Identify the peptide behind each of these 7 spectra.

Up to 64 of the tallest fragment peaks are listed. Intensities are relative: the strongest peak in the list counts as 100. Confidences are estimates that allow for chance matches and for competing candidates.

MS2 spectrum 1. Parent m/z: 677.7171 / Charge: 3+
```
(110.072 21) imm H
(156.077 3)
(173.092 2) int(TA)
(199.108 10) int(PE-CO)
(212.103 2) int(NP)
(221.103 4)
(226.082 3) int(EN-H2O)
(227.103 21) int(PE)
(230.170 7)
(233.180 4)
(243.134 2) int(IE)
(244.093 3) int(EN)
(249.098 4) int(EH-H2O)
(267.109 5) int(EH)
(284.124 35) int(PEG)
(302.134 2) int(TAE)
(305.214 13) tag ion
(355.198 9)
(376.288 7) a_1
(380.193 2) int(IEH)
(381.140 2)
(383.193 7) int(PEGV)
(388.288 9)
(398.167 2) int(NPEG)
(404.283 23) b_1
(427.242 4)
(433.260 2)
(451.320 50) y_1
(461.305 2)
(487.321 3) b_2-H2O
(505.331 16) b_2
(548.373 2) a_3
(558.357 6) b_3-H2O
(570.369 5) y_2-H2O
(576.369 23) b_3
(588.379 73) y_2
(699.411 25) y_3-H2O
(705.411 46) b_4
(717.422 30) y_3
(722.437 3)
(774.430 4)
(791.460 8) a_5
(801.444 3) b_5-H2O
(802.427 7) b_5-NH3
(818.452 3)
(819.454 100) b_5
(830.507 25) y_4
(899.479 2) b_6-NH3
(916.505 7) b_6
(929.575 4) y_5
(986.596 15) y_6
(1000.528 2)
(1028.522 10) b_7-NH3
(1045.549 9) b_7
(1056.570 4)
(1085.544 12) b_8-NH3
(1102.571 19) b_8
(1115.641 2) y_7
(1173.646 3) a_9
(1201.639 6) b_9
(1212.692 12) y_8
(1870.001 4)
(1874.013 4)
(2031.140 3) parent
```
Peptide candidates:
1) [+304.2071]-VTAENPEGVIEHK[+304.2071], probability 99%

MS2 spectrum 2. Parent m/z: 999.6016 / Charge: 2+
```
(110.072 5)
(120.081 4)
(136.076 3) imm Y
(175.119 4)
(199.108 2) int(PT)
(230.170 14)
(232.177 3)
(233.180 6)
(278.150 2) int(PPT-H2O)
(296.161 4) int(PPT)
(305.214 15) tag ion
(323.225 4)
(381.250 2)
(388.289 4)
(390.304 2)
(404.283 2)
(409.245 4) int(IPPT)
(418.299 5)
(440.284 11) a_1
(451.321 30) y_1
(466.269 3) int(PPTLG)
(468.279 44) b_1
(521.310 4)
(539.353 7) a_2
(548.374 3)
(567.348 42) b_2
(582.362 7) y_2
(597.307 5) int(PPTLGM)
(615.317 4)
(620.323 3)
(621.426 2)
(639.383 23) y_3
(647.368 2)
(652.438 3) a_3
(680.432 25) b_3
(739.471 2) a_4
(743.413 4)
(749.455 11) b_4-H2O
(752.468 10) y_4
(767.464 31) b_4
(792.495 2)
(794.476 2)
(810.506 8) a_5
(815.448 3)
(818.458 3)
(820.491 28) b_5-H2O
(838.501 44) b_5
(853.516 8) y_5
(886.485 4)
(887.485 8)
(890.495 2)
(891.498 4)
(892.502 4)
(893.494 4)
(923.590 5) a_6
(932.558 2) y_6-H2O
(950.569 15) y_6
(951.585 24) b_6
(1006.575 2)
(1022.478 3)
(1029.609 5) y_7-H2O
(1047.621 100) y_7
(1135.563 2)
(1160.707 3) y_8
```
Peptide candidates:
1) [+304.2071]-YVISAIPPTLGMK[+304.2071], probability 99%

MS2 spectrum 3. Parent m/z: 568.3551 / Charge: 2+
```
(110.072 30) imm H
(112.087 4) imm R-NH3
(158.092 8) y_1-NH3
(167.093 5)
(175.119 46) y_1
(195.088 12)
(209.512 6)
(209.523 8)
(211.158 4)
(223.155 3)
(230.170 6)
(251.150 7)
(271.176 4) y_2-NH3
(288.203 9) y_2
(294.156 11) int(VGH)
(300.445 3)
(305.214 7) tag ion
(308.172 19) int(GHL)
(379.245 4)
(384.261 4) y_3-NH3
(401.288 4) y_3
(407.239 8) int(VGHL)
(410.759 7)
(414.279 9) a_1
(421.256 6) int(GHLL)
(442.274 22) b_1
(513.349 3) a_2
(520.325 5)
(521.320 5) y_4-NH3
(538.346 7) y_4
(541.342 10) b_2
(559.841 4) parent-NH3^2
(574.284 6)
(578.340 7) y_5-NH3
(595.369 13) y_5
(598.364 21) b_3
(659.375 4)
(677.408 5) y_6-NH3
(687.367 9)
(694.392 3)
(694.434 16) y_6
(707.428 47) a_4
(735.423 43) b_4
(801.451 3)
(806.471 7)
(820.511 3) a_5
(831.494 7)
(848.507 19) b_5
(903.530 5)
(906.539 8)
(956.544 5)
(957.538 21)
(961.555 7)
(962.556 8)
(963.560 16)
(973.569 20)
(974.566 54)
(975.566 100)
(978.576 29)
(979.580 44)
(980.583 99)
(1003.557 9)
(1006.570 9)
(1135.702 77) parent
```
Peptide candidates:
1) [+304.2071]-HVGHLLR, probability 99%

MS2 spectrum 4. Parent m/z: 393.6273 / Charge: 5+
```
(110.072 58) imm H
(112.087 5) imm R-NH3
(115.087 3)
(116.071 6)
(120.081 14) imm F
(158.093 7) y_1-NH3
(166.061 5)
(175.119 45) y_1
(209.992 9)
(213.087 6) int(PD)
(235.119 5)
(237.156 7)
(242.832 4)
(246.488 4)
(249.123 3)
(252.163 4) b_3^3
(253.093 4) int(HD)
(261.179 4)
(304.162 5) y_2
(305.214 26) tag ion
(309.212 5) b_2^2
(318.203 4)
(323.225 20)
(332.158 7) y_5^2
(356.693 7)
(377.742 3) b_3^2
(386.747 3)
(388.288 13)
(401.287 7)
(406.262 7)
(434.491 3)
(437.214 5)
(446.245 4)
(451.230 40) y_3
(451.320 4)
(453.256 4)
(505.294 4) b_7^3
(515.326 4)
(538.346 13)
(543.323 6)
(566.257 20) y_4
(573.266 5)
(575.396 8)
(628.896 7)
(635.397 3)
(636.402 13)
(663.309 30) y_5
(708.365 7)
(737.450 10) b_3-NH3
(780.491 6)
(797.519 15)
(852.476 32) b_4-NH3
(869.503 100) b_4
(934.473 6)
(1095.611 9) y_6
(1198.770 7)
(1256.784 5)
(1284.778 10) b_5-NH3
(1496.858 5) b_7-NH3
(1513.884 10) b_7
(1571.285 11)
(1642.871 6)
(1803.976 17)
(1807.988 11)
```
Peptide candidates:
1) [+304.2071]-RRHDK[+304.2071]PDFER, probability 99%

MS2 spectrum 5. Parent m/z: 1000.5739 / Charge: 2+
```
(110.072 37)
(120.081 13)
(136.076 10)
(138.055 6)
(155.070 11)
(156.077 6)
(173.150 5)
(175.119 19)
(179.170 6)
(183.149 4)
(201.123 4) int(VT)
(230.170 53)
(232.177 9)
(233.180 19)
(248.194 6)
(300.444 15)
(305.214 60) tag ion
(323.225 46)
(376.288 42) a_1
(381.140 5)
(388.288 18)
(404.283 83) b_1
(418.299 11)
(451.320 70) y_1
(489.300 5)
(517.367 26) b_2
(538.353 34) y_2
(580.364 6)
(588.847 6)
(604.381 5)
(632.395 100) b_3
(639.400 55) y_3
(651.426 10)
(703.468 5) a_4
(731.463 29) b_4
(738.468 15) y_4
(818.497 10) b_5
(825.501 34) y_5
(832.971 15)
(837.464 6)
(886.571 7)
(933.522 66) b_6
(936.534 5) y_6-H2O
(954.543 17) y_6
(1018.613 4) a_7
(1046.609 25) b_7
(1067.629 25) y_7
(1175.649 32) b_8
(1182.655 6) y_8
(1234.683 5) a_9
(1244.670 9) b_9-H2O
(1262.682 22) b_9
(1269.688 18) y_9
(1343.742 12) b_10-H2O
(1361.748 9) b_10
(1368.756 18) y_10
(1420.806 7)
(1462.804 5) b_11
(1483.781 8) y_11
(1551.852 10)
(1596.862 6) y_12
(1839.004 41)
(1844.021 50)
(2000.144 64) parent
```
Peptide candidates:
1) [+304.2071]-VLDVSDLESVTSK[+304.2071], probability 99%

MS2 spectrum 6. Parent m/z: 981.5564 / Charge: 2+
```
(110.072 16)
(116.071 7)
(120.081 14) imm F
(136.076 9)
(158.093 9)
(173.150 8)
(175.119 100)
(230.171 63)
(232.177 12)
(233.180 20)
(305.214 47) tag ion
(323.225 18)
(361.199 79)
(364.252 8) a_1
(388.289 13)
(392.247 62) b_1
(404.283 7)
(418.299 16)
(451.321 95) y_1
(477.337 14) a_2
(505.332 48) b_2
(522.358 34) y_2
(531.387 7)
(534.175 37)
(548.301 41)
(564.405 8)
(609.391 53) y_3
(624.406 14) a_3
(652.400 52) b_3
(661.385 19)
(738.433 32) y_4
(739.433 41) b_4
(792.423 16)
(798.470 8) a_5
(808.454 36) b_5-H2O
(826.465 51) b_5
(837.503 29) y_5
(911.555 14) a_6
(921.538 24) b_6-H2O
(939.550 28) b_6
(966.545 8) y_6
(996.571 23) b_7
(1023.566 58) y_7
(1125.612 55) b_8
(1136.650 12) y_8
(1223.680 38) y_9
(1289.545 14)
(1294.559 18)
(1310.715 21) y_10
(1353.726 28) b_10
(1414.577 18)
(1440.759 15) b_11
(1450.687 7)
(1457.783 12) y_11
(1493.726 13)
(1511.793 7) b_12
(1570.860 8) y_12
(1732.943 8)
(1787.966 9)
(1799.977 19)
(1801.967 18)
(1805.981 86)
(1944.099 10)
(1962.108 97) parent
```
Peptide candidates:
1) [+304.2071]-SLFSSIGEVESAK[+304.2071], probability 99%

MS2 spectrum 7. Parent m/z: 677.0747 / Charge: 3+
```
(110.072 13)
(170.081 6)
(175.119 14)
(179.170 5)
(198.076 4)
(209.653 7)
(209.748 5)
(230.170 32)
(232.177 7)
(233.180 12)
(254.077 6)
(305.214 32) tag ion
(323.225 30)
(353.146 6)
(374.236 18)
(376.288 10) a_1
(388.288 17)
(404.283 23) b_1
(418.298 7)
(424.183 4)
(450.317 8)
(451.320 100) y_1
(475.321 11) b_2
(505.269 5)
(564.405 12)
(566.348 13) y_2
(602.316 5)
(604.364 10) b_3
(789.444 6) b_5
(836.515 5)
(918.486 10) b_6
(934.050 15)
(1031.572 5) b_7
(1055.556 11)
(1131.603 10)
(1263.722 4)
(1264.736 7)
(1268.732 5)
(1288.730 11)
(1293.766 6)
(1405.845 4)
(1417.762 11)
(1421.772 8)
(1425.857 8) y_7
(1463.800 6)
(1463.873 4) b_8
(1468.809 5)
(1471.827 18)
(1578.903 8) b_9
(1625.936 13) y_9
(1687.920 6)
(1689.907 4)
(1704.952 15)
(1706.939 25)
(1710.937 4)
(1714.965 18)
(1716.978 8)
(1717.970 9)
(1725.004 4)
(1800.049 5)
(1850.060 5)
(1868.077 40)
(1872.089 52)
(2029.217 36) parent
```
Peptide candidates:
1) [+304.2071]-VAEGQELK[+304.2071]DK[+304.2071], probability 99%

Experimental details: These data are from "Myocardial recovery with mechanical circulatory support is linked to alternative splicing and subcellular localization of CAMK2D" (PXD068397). Sample source (organism): Homo sapiens. Enzyme used for proteolysis: trypsin. Instrument used: Q Exactive HF-X. Fragment m/z values are singly charged equivalents where a charge could be assigned, and as recorded otherwise.